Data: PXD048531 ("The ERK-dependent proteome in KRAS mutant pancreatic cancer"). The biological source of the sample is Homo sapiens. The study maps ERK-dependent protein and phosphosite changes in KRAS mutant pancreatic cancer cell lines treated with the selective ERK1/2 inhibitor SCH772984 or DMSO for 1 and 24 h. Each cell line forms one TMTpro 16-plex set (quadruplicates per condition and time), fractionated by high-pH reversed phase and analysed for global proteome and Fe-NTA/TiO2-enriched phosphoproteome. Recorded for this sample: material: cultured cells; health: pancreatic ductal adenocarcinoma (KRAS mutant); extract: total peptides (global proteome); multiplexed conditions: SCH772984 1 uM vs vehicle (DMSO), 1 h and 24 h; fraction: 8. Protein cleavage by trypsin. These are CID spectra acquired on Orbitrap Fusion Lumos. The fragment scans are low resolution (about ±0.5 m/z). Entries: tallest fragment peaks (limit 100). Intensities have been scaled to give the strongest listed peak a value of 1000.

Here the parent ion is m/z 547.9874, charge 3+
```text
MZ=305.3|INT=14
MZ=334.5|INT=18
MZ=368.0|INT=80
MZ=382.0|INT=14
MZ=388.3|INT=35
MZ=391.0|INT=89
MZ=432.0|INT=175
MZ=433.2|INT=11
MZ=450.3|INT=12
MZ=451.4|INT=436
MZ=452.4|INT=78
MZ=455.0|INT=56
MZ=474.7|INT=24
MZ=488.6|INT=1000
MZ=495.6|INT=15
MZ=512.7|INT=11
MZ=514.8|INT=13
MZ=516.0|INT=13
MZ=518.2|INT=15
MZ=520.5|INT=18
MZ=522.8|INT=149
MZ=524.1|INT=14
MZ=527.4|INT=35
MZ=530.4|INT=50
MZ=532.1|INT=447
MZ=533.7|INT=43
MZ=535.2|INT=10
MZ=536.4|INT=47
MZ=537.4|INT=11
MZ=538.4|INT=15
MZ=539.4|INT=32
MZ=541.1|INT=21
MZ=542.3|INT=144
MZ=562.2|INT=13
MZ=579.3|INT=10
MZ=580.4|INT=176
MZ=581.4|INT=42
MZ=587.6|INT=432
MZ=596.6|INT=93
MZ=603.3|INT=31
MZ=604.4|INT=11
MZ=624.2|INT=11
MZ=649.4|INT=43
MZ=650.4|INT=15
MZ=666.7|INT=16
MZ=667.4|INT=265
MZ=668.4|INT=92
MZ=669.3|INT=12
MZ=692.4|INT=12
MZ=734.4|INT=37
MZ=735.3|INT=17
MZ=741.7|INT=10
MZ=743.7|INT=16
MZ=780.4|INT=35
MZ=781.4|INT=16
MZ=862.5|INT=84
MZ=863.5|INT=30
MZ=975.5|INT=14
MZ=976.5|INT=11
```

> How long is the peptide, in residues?
Length: 9 residues.

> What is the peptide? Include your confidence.
- [+304.2071]-VLSEEISEK[+304.2071] [highly likely, 90%]
- [+304.2071]-SLEDLLSEK[+304.2071] [less likely, 5%]
Different peptides fit this precursor.

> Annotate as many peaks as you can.
ion	m/z
y4 2+	391.0
b5 2+	432.0
y1	451.4
y1 M+1	452.4
b6 2+	488.6
b7-H2O 2+	522.8
b7 2+	532.1
prec-H2O 3+	542.3
y2	580.4
y2 M+1	581.4
b8-H2O 2+	587.6
b8 2+	596.6
y3-H2O	649.4
y3-H2O M+1	650.4
y3	667.4
y3 M+1	668.4
y4	780.4
y4 M+1	781.4
b5	862.5
b5 M+1	863.5

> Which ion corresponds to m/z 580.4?
m/z 580.4 is labelled y2, which refers to the last 2 residues (EK), charge 1+.

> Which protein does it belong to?
Dynein axonemal heavy chain 3 (DNAH3, Q8TD57), residues 3268 to 3276.

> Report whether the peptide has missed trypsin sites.
No missed cleavages.